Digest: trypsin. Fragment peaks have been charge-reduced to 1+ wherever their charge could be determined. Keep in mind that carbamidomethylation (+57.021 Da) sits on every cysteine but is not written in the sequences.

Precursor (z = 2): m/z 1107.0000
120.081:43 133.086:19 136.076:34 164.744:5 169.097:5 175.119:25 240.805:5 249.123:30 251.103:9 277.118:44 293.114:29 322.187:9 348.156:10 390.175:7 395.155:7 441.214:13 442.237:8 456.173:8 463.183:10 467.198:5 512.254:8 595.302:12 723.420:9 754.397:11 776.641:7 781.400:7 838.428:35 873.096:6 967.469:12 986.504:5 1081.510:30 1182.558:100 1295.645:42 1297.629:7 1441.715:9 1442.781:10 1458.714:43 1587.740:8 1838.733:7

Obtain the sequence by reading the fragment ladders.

Converting the precursor at m/z 1107.0000 (2+) to neutral mass gives 2211.985 Da.

For the y series, read from the C-terminus and start from water plus a proton (19.018):
y1 175.119: +156.101 = R
y2 322.187: +147.068 = F
y4 595.302: +273.115 = a mass that would fit C(+57.02) + L/I, or S + W
y(n) 781.400: +186.098 = a mass that would fit W, or S + V
y(n) 838.428: +57.028 = G
y(n) 967.469: +129.041 = E
y(n) 1081.510: +114.041 = N
y(n) 1182.558: +101.048 = T
y(n) 1295.645: +113.087 = L/I
y(n) 1458.714: +163.069 = Y
y(n) 1587.740: +129.026 = E
Delta mass, final y ion to intact peptide (MH+): 625.25 = a gap (residues unknown)

b series, N-terminal end first, starting from the mass of a proton (1.007):
b2 277.118: +276.111 = a mass that would fit E + F
b3 348.156: +71.038 = A
b4 463.183: +115.027 = D

Across the two ladders, b 463.183 to the complement of y 1587.740: 163.08 = Y

Sequence with mass gaps: [276.111 Da]ADYEYLTNEG[186.098 Da][273.115 Da]FR. I and L are not distinguished.

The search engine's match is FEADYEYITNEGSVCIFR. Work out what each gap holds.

Gap 276.111 -> FE (276.111)
Gap 186.098 -> SV (186.100)
Gap 273.115 -> C[Carbamidomethyl]I (273.115)
Total: 2211.978 Da calculated, 2211.985 Da from the precursor.

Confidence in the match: 0.99
Peak labels: y1+ 175.12, y2+ 322.19, y4+ 595.30, y6+ 781.40, y7+ 838.43, y8+ 967.47, y9+ 1081.51, y10+ 1182.56, y11+ 1295.65, y12+ 1458.71, y13+ 1587.74, b2+ 277.12, b3+ 348.16, b4+ 463.18, a2+ 249.12, YE internal 293.11, F immonium 120.08, Y immonium 136.08